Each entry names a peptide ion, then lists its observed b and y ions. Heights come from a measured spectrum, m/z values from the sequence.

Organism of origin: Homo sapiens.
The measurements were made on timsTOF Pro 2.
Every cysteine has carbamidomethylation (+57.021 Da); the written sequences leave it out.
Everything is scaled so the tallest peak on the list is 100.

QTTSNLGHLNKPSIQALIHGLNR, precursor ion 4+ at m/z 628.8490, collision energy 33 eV
289.162: 20.3 = y(2)
298.667: 99.3 = y(5)^2
355.209: 28.3 = y(6)^2
402.246: 56.5 = y(3)
447.269: 21.0 = y(8)^2
459.267: 83.3 = y(4)
511.299: 20.3 = y(9)^2
596.326: 100.0 = y(5)
611.357: 18.1 = y(11)^2
646.341: 22.5 = b(12)^2
659.883: 71.0 = y(12)^2
709.410: 43.5 = y(6)
723.931: 15.9 = y(13)^2
822.494: 48.6 = y(7)
837.494: 21.0 = y(15)^2
893.532: 17.4 = y(8)
902.489: 8.0 = b(17)^2
1021.590: 18.8 = y(9)
1066.528: 34.1 = b(10)
1221.706: 26.8 = y(11)
1318.759: 16.7 = y(12)
1446.854: 39.8 = y(13)

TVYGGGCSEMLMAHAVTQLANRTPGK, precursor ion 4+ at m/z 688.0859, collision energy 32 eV
301.187: 71.2 = y(3)
364.187: 41.3 = b(3)
402.235: 50.0 = y(4)
543.307: 83.7 = y(10)^2
592.841: 32.5 = y(11)^2
628.359: 13.7 = y(12)^2
672.379: 30.0 = y(6)
695.282: 31.2 = b(7)
696.889: 91.3 = y(13)^2
732.408: 31.2 = y(14)^2
743.416: 31.2 = y(7)
782.314: 30.0 = b(8)
783.331: 28.8 = b(15)^2
797.928: 100.0 = y(15)^2
854.470: 12.5 = y(16)^2
856.500: 12.5 = y(8)
919.990: 61.2 = y(17)^2
984.511: 28.8 = y(18)^2
984.559: 65.0 = y(9)
1028.027: 33.7 = y(19)^2
1042.397: 42.5 = b(10)
1085.606: 75.0 = y(10)
1108.043: 25.0 = y(20)^2
1136.553: 43.8 = y(21)^2
1184.675: 12.5 = y(11)
1193.575: 78.8 = y(23)^2
1255.712: 13.7 = y(12)

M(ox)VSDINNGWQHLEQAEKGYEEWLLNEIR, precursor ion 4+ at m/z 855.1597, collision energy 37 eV
247.111: 74.6 = b(2)
334.143: 37.3 = b(3)
449.170: 40.7 = b(4)
472.272: 89.8 = y(7)^2
531.289: 74.6 = y(4)
562.254: 52.5 = b(5)
644.373: 39.0 = y(5)
676.297: 83.1 = b(6)
757.457: 37.3 = y(6)
775.404: 54.2 = y(12)^2
943.536: 39.0 = y(7)
1060.537: 33.9 = y(17)^2
1161.499: 39.0 = b(10)
1201.621: 100.0 = y(9)
1314.646: 42.4 = y(21)^2
1364.684: 22.0 = y(10)
1421.706: 84.8 = y(11)
1428.689: 47.5 = y(23)^2

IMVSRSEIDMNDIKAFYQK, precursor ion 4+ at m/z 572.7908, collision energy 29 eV
438.235: 49.6 = y(3)
449.263: 100.0 = y(7)^2
563.798: 26.7 = y(9)^2
585.303: 8.4 = y(4)
587.333: 25.2 = b(5)
629.318: 41.2 = y(10)^2
656.340: 24.4 = y(5)
674.365: 40.5 = b(6)
784.435: 18.3 = y(6)
803.408: 36.6 = b(7)
851.411: 19.8 = y(14)^2
852.426: 26.7 = b(15)^2
916.492: 9.2 = b(8)
972.978: 21.4 = y(16)^2
1012.546: 8.4 = y(8)
1162.559: 7.6 = b(10)
1257.630: 17.6 = y(10)

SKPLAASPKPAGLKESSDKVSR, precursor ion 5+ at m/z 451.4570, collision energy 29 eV
262.151: 21.8 = y(2)
313.187: 16.9 = b(3)
328.192: 33.1 = b(7)^2
346.190: 25.0 = y(6)^2
361.219: 32.3 = y(3)
389.706: 47.6 = y(7)^2
454.228: 25.0 = y(8)^2
489.314: 87.1 = y(4)
518.275: 100.0 = y(9)^2
553.322: 17.7 = b(12)^2
568.345: 8.1 = b(6)
603.328: 43.6 = y(11)^2
604.341: 50.8 = y(5)
638.846: 20.2 = y(12)^2
687.373: 17.7 = y(13)^2
691.373: 38.7 = y(6)
778.405: 37.1 = y(7)
907.448: 33.1 = y(8)
1035.543: 8.9 = y(9)
1148.627: 17.7 = y(10)
1205.648: 34.7 = y(11)
1373.738: 31.4 = y(13)

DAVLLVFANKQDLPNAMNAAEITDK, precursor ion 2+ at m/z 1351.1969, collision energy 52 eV
363.187: 37.9 = y(3)
512.308: 16.7 = b(5)
758.445: 15.1 = b(7)
861.431: 100.0 = y(8)
1199.678: 92.4 = b(11)
1274.604: 15.1 = y(12)
1314.705: 15.1 = b(12)

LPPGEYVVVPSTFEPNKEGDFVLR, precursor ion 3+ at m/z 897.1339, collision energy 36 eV
211.144: 42.4 = b(2)
494.261: 43.9 = b(5)
534.340: 56.1 = y(4)
587.814: 33.3 = y(10)^2
657.324: 63.6 = b(6)
706.388: 15.9 = y(6)
756.393: 7.6 = b(7)
835.431: 43.2 = y(7)
868.436: 53.0 = y(15)^2
917.970: 35.6 = y(16)^2
967.505: 28.8 = y(17)^2
1017.039: 8.3 = y(18)^2
1098.570: 31.8 = y(19)^2
1174.621: 100.0 = y(10)
1191.602: 15.9 = y(21)^2
1240.129: 56.8 = y(22)^2

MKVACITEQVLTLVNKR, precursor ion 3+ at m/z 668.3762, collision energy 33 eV
260.143: 23.0 = b(2)
303.214: 16.1 = y(2)
359.211: 30.5 = b(3)
365.732: 48.5 = y(6)^2
402.709: 16.6 = b(7)^2
417.257: 19.9 = y(3)
422.274: 22.2 = y(7)^2
430.248: 17.5 = b(4)
467.230: 16.9 = b(8)^2
471.808: 3.6 = y(8)^2
516.325: 76.2 = y(4)
531.260: 16.6 = b(9)^2
535.838: 10.8 = y(9)^2
580.794: 15.5 = b(10)^2
590.279: 11.6 = b(5)
600.359: 6.6 = y(10)^2
629.409: 59.0 = y(5)
637.336: 7.2 = b(11)^2
650.883: 15.0 = y(11)^2
687.860: 11.9 = b(12)^2
703.363: 15.2 = b(6)
707.425: 7.5 = y(12)^2
730.457: 100.0 = y(6)
787.440: 29.4 = y(13)^2
804.411: 13.9 = b(7)
822.959: 24.4 = y(14)^2
843.541: 33.0 = y(7)
872.493: 31.0 = y(15)^2
933.453: 21.9 = b(8)
936.540: 8.0 = y(16)^2
942.609: 30.5 = y(8)
1061.512: 24.4 = b(9)
1070.668: 18.0 = y(9)
1160.580: 3.0 = b(10)
1199.711: 3.3 = y(10)
1273.664: 16.1 = b(11)
1300.758: 25.8 = y(11)
1413.842: 8.0 = y(12)

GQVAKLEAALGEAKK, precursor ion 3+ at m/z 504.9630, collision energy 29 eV
266.658: 85.5 = y(5)^2
285.156: 31.6 = b(3)
346.245: 76.3 = y(3)
356.193: 14.5 = b(4)
399.229: 27.6 = b(8)^2
475.287: 36.8 = y(4)
515.301: 65.8 = y(10)^2
532.309: 43.4 = y(5)
579.348: 39.5 = y(11)^2
614.867: 40.8 = y(12)^2
645.393: 68.4 = y(6)
664.401: 100.0 = y(13)^2
716.430: 72.4 = y(7)
726.414: 13.2 = b(7)
787.467: 31.6 = y(8)
797.452: 13.2 = b(8)
868.489: 13.2 = b(9)
916.510: 15.8 = y(9)
1029.594: 13.2 = y(10)
1157.689: 38.2 = y(11)

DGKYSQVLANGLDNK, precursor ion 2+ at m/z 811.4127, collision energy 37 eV
261.156: 61.7 = y(2)
301.151: 19.6 = b(3)
376.183: 71.0 = y(3)
464.214: 87.8 = b(4)
489.267: 9.3 = y(4)
546.288: 47.7 = y(5)
551.246: 58.0 = b(5)
660.331: 21.5 = y(6)
679.305: 55.1 = b(6)
731.368: 93.5 = y(7)
778.373: 46.7 = b(7)
844.452: 52.3 = y(8)
891.457: 26.2 = b(8)
943.521: 100.0 = y(9)
962.494: 58.9 = b(9)
1071.579: 64.5 = y(10)
1076.537: 43.0 = b(10)
1158.611: 85.1 = y(11)
1246.643: 22.4 = b(12)
1321.675: 31.8 = y(12)
1361.670: 57.0 = b(13)
1449.770: 45.8 = y(13)
1475.713: 35.5 = b(14)

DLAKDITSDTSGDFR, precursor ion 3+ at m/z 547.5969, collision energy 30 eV
291.138: 50.3 = y(5)^2
300.155: 14.5 = b(3)
322.187: 95.0 = y(2)
379.208: 22.9 = b(7)^2
428.250: 11.7 = b(4)
437.214: 23.5 = y(3)
494.236: 29.6 = y(4)
530.761: 44.7 = b(10)^2
543.277: 42.5 = b(5)
581.268: 52.5 = y(5)
656.361: 37.4 = b(6)
671.318: 6.1 = y(12)^2
682.315: 100.0 = y(6)
706.836: 50.3 = y(13)^2
757.409: 24.0 = b(7)
797.342: 29.1 = y(7)
844.441: 5.6 = b(8)
884.374: 23.5 = y(8)
959.468: 18.4 = b(9)
985.422: 13.4 = y(9)
1060.516: 8.4 = b(10)
1213.533: 6.7 = y(11)

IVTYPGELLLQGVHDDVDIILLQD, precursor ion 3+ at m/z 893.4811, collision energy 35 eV
262.103: 85.4 = y(2)
314.207: 39.6 = b(3)
375.187: 49.1 = y(3)
477.271: 8.6 = b(4)
488.271: 50.0 = y(4)
574.324: 73.3 = b(5)
601.356: 8.6 = y(5)
714.440: 10.3 = y(6)
760.388: 30.2 = b(7)
829.467: 9.5 = y(7)
873.472: 22.4 = b(8)
925.488: 19.0 = b(17)^2
983.002: 100.0 = b(18)^2
986.556: 32.8 = b(9)
1039.544: 81.1 = b(19)^2
1096.086: 54.3 = b(20)^2
1099.640: 20.7 = b(10)
1101.586: 33.6 = y(20)^2
1152.628: 34.5 = b(21)^2
1209.170: 23.3 = b(22)^2
1227.698: 8.6 = b(11)